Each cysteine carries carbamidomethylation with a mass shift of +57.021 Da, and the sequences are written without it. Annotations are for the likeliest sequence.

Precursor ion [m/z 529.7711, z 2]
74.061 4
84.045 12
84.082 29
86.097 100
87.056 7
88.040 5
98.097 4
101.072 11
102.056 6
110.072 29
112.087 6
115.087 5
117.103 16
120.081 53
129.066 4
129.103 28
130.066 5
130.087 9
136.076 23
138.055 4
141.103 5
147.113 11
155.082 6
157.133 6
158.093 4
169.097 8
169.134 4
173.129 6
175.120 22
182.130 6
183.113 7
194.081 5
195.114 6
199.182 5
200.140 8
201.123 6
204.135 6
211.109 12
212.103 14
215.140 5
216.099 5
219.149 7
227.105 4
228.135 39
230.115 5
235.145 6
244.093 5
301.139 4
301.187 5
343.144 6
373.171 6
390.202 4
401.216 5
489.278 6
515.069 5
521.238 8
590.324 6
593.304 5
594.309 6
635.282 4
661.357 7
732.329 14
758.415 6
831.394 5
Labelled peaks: 84.045 is immonium Q-NH3 | 84.082 is immonium K-NH3 | 87.056 is immonium N | 88.040 is immonium D | 101.072 is immonium Q | 129.103 is y1-H2O | 130.087 is y1-NH3 | 147.113 is y1 | 200.140 is a2 | 211.109 is b2-NH3 | 228.135 is b2 | 373.171 is y3-NH3 | 390.202 is y3 | 521.238 is y4 | 635.282 is y5 | 732.329 is y6 | 831.394 is y7
Rank 1: VQVPNMQDK, probability 99%
PTMs: none; Calculated monoisotopic mass: 1057.5226 Da; Mass error: +4.7 ppm; Backbone bonds with an ion: 6 of 8; Protein match: Splicing factor 3A subunit 1 (SF3A1, Q15459); Taxon: Homo sapiens; Order taken from the database: V1-Q2, Q7-D8

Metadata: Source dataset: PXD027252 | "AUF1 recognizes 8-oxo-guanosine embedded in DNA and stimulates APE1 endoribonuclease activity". Derived from Homo sapiens. Digestion enzyme: trypsin. Which instrument and fragmentation? Q Exactive and HCD.